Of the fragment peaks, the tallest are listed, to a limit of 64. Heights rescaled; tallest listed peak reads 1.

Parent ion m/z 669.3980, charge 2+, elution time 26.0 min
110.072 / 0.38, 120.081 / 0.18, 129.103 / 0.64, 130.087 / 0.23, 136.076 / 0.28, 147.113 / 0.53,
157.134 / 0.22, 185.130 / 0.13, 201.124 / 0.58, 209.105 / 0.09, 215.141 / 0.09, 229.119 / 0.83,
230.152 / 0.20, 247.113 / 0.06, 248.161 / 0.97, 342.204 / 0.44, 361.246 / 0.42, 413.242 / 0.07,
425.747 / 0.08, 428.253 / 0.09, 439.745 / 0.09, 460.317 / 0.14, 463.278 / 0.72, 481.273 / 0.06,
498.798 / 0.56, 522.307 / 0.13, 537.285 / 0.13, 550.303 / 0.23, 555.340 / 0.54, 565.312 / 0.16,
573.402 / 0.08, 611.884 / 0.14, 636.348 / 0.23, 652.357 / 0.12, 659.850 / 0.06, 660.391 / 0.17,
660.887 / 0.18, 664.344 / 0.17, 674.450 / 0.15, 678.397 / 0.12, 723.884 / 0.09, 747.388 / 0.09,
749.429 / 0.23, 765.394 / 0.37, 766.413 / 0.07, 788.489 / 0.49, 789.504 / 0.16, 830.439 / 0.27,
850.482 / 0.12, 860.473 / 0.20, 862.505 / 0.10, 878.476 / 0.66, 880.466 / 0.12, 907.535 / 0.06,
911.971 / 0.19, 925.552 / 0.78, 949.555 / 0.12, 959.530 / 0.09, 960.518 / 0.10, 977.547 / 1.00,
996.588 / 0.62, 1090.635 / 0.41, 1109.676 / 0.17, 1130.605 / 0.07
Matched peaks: y1 at 147.113, y2 at 248.161, y3 at 361.246, y4 at 460.317, y5 at 573.402, y6 at 674.450, y7 at 788.489, y8 at 925.552, y8^2 at 463.278, y9 at 996.588, y9^2 at 498.798, y10 at 1109.676, y10^2 at 555.340, y11^2 at 611.884, b2 at 229.119, b3 at 342.204, b4 at 413.242, b5 at 550.303, b6 at 664.344, b7 at 765.394, b8 at 878.476, b8^2 at 439.745, b9 at 977.547, b10 at 1090.635, y1-H2O at 129.103, y1-NH3 at 130.087, y2-H2O at 230.152, y8-H2O at 907.535, b7-H2O at 747.388, b8-H2O at 860.473, b9-H2O at 959.530, b9-NH3 at 960.518, a2 at 201.124, a5 at 522.307, a6 at 636.348, a8 at 850.482, a9 at 949.555, precursor-H2O^2 at 660.391, precursor-NH3^2 at 660.887, int. LA-CO at 157.134, int. LA at 185.130, int. AH at 209.105, int. TL at 215.141, int. NTLV at 428.253, Imm-H at 110.072
First choice: DLLAHNTLVITK (near certain, 99%)
Modified residues: none | Molecular formula: C60H104N16O18 | Matched intensity: 85% | Backbone bonds with an ion: 11 of 11 | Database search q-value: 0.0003 | Source protein: Large ribosomal subunit protein uL4 (rplD, A0A1M6G7V7) | Precursor neutral mass: 1336.781 Da | Specificity: one end was not made by the enzyme | Stretches of unproven order: none

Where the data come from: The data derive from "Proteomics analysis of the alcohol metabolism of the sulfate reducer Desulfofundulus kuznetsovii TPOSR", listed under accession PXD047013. The specimen is from Desulfofundulus sp. TPOSR. The protease used was trypsin. Instrument: Orbitrap Exploris 480, HCD.